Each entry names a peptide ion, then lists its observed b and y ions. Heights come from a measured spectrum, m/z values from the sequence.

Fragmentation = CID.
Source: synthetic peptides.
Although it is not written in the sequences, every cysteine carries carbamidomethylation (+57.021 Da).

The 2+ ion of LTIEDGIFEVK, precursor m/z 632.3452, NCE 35
215.14:0.190 (b2),
246.18:0.090 (y2),
328.22:0.020 (b3),
375.22:0.100 (y3),
457.27:0.140 (b4),
522.29:0.350 (y4),
525.28:0.820 (y9²⁺),
572.29:0.150 (b5),
575.80:0.140 (y10²⁺),
692.40:0.390 (y6),
742.40:0.110 (b7),
807.42:0.690 (y7),
889.47:0.060 (b8),
936.47:0.830 (y8),
1018.51:0.090 (b9),
1049.55:1.000 (y9),
1117.58:0.080 (b10),
1150.60:0.090 (y10)

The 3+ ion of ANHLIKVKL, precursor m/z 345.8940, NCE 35
132.10:0.086 (y1),
186.09:0.103 (b2),
244.18:0.086 (y4²⁺),
260.20:0.086 (y2),
275.16:0.034 (b5²⁺),
300.73:0.155 (y5²⁺),
323.15:0.138 (b3),
339.21:0.017 (b6²⁺),
357.27:0.121 (y6²⁺),
359.27:0.172 (y3),
388.74:0.034 (b7²⁺),
425.80:0.811 (y7²⁺),
436.23:0.276 (b4),
452.79:1.000 (b8²⁺),
482.82:0.604 (y8²⁺),
487.36:0.276 (y4),
549.31:0.138 (b5),
600.44:0.103 (y5),
677.41:0.017 (b6),
713.53:0.052 (y6),
776.48:0.034 (b7)

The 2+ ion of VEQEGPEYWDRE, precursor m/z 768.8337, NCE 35
229.12:0.030 (b2),
304.16:0.150 (y2),
357.18:0.100 (b3),
419.19:0.250 (y3),
486.22:0.200 (b4),
497.72:0.030 (y7²⁺),
526.23:0.050 (y8²⁺),
543.24:0.120 (b5),
605.27:0.580 (y4),
640.29:0.030 (b6),
654.78:0.880 (y10²⁺),
695.31:0.300 (b11²⁺),
719.30:0.080 (y11²⁺),
897.37:0.030 (y6),
932.40:0.210 (b8),
994.43:0.650 (y7),
1051.45:1.000 (y8),
1118.48:0.160 (b9),
1180.49:0.360 (y9),
1233.51:0.090 (b10),
1308.55:0.130 (y10)

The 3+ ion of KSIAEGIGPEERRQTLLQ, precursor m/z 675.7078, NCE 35
457.78:0.100 (y7²⁺),
522.30:0.100 (y8²⁺),
529.30:0.040 (b5),
586.32:0.020 (b6),
602.35:0.040 (y5),
634.34:0.020 (b12²⁺),
635.35:0.030 (y10²⁺),
663.86:0.220 (y11²⁺),
699.40:0.020 (b7),
720.40:0.020 (y12²⁺),
748.91:0.230 (y13²⁺),
813.43:0.150 (y14²⁺),
848.95:0.330 (y15²⁺),
883.48:0.010 (b16²⁺),
905.49:0.320 (y16²⁺),
940.02:0.210 (b17²⁺),
949.01:1.000 (y17²⁺),
982.52:0.030 (b10),
1111.56:0.020 (b11)

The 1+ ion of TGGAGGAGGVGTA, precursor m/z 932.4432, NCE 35
461.24:0.077 (y6),
472.22:0.058 (b7),
532.27:0.096 (y7),
586.26:0.058 (b9),
589.29:0.096 (y8),
646.32:0.269 (y9),
685.33:1.000 (b10),
717.35:0.077 (y10),
742.35:0.077 (b11),
774.37:0.289 (y11),
831.40:0.019 (y12),
843.40:0.423 (b12)

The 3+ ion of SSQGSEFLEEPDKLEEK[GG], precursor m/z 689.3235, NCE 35
261.16:0.040 (y1),
360.15:0.020 (b4),
380.71:0.010 (y5²⁺),
390.20:0.030 (y2),
447.18:0.020 (b5),
486.75:0.120 (y7²⁺),
519.24:0.030 (y3),
551.27:0.060 (y8²⁺),
576.23:0.040 (b6),
615.80:0.080 (y9²⁺),
632.32:0.150 (y4),
672.34:0.120 (y10²⁺),
723.29:0.010 (b7),
745.87:0.080 (y11²⁺),
760.42:0.030 (y5),
774.36:0.030 (b14²⁺),
810.39:0.090 (y12²⁺),
836.38:0.020 (b8),
838.89:0.030 (b15²⁺),
853.91:0.120 (y13²⁺),
875.45:0.030 (y6),
882.42:1.000 (y14²⁺),
903.41:0.070 (b16²⁺),
946.45:0.340 (y15²⁺),
965.42:0.020 (b9),
972.50:0.070 (y7),
989.97:0.030 (y16²⁺),
1094.46:0.010 (b10),
1101.54:0.030 (y8),
1230.58:0.030 (y9)

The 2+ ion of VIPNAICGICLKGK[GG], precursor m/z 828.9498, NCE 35
318.18:0.020 (y2),
446.27:0.020 (y3),
495.29:0.010 (b5),
559.36:0.010 (y4),
608.38:0.010 (b6),
719.39:0.050 (y5),
722.87:1.000 (y12²⁺),
768.41:0.010 (b7),
779.42:0.010 (y13²⁺),
889.49:0.030 (y7),
938.51:0.020 (b9),
1049.52:0.070 (y8),
1162.61:0.020 (y9),
1211.63:0.010 (b11),
1233.64:0.010 (y10),
1339.72:0.010 (b12),
1444.74:0.020 (y12)

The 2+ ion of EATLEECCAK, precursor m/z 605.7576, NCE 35
201.09:0.020 (b2),
218.15:0.020 (y2),
302.13:0.070 (b3),
378.18:0.140 (y3),
398.65:0.050 (y6²⁺),
415.22:0.050 (b4),
455.19:0.170 (y7²⁺),
505.72:0.420 (y8²⁺),
538.21:0.390 (y4),
541.24:0.090 (y9²⁺),
544.26:0.110 (b5),
667.25:0.970 (y5),
673.30:0.040 (b6),
796.30:1.000 (y6),
833.33:0.020 (b7),
909.38:0.210 (y7),
993.37:0.040 (b8),
1010.43:0.130 (y8),
1064.40:0.090 (b9),
1081.47:0.030 (y9)

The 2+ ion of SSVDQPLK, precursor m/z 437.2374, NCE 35
147.11:0.183 (y1),
175.07:0.338 (b2),
243.16:0.014 (y4²⁺),
260.20:0.028 (y2),
274.14:0.056 (b3),
350.21:0.253 (y6²⁺),
357.25:0.253 (y3),
389.17:0.113 (b4),
393.72:0.099 (y7²⁺),
485.31:0.127 (y4),
517.23:0.085 (b5),
600.34:0.620 (y5),
699.40:1.000 (y6),
727.36:0.169 (b7),
786.44:0.028 (y7)